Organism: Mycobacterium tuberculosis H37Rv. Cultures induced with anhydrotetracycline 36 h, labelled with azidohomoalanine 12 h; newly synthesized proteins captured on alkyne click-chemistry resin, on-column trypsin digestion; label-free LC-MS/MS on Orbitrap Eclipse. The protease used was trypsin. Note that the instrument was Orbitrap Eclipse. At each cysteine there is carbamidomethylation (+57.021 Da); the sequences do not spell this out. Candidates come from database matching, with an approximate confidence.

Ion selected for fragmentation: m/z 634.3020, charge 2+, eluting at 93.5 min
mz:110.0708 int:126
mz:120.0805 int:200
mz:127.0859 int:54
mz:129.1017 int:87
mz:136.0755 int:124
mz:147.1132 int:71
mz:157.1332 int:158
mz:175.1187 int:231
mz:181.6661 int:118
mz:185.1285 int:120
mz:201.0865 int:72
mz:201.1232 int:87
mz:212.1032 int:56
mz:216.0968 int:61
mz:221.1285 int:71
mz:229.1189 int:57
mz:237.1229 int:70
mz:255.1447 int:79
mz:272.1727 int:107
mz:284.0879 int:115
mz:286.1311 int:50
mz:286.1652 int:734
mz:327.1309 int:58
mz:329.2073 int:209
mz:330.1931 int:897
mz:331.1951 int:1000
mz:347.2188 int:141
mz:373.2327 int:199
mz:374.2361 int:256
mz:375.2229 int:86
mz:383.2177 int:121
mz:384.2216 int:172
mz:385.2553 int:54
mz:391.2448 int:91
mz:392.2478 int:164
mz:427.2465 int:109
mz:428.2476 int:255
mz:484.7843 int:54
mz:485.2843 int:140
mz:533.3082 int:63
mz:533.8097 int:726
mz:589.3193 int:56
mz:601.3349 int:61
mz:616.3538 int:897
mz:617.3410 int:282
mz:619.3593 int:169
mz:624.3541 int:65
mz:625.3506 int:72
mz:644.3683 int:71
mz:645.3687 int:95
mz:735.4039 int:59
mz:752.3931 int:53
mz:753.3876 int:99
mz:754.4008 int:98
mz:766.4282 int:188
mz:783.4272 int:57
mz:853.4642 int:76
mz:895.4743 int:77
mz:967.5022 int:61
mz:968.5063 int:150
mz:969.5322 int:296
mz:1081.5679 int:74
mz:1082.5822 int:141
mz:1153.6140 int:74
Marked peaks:
175.1187	y1 +R
272.1727	y2 +P
385.2553	y3 +L
619.3593	y5 +SF
766.4282	y6 +F
895.4743	y7 +E
255.1447	y2-NH3
284.0879	b3-H2O
120.0805	imm(F)
Putative IDs: {"EGDAEFSFLPR": "fairly confident, 90%"}
Molecular formula: C57H82N14O19
Calculated monoisotopic mass: 1266.5881 Da
Matched intensity: 11%
Bond coverage: 6 of 10
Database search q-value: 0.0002
Organism: Mycobacterium tuberculosis
Precursor neutral mass: 1266.589 Da